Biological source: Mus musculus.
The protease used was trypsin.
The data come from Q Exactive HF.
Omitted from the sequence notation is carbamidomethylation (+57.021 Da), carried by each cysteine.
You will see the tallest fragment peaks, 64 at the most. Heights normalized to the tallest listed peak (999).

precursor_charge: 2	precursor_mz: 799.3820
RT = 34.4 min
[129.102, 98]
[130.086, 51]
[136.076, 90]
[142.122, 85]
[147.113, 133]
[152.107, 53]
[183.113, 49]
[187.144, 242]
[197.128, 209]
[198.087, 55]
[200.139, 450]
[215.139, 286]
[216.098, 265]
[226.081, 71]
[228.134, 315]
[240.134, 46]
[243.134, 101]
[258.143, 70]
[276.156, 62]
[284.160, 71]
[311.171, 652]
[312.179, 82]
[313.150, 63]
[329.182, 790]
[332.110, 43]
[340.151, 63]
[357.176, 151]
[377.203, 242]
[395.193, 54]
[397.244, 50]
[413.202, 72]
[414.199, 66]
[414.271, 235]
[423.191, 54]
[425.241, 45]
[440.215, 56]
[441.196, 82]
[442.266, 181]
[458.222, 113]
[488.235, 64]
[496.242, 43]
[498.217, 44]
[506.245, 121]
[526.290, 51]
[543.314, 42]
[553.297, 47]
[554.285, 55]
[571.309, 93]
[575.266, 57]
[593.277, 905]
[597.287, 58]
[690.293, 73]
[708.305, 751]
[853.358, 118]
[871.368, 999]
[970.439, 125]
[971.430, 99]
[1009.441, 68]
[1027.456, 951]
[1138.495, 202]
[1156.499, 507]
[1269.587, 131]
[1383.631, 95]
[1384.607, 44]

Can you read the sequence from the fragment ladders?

Precursor m/z 799.3820, charge 2+, neutral mass 1596.749 Da.

With water plus a proton (19.018) as the starting point, the y ladder from the C-terminus reads:
y1 147.113: +128.095 = K
y2 276.156: +129.043 = E
y3 377.203: +101.047 = T
y4 506.245: +129.042 = E
y5 593.277: +87.032 = S
y6 708.305: +115.028 = perhaps D
y7 871.368: +163.063 = Y
y8 970.439: +99.071 = V
y9 1027.456: +57.017 = G
y10 1156.499: +129.043 = E
y11 1269.587: +113.088 = L/I
y12 1383.631: +114.044 = N
Last y -> MH+ (whole peptide): 214.13 = a gap that could be L/I + T

Beginning at a proton (1.007), read the b ions from the N-terminus:
b2 215.139: +214.132 = a gap that could be L/I + T
b3 329.182: +114.043 = N
b4 442.266: +113.084 = L/I
b5 571.309: +129.043 = E

Combined: [gap 214.132]NLEGVY[gap 115.028]SETEK. These steps give only the mass of each gap. I and L are not distinguished.

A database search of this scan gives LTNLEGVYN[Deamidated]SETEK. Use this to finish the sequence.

LT accounts for the 214.132 gap (calc. 214.132).
N[Deamidated] accounts for the 115.028 gap (calc. 115.027).
Whole peptide: calculated 1596.752 Da, measured 1596.749.

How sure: very high
Explained peaks:
y(7): 871.368
y(9): 1027.456
y(5): 593.277
b(3): 329.182
y(6): 708.305
b(3)-H2O: 311.171
y(10): 1156.499
internal NL-CO: 200.139
internal NL: 228.134
b(2): 215.139
internal TN: 216.098
y(3): 377.203
a(2): 187.144
a(4): 414.271
b(2)-H2O: 197.128
y(10)-H2O: 1138.495
b(4): 442.266
internal NLE: 357.176
y(1): 147.113
y(11): 1269.587
y(8): 970.439
y(4): 506.245
y(7)-H2O: 853.358
internal TNLE: 458.222
internal LE: 243.134
y(1)-H2O: 129.102
y(12): 1383.631
b(5): 571.309
imm Y: 136.076
y(6)-H2O: 690.293
y(2)-H2O: 258.143
y(9)-H2O: 1009.441
internal NLEG: 414.199
y(4)-H2O: 488.235
y(2): 276.156
y(5)-H2O: 575.266
internal TN-H2O: 198.087
b(5)-NH3: 554.285
y(1)-NH3: 130.086
b(5)-H2O: 553.297
b(4)-NH3: 425.241
internal N[Deamidated]SE: 332.110
a(5): 543.314